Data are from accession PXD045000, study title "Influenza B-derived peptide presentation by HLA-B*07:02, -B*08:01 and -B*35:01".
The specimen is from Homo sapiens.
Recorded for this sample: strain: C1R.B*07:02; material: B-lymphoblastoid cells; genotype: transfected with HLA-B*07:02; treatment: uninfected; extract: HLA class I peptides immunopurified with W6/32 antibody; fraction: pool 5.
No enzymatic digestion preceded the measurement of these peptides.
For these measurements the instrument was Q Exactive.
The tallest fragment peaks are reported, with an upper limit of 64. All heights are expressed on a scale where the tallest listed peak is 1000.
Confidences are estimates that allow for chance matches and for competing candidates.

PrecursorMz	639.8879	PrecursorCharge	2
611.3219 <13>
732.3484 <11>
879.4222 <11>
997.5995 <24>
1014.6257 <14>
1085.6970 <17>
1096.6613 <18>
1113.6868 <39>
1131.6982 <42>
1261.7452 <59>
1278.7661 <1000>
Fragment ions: 1014.6257 b8+ | 1113.6868 b9+ +V | 997.5995 b8-NH3+ | 1096.6613 b9-NH3+ | 1085.6970 a9+ | 1278.7661 precursor+
Putative peptide: KPRRYLTVVF
ID confidence: 60%
Runners-up: another sequence or form (prob. 40%)
Precursor neutral mass: 1277.761 Da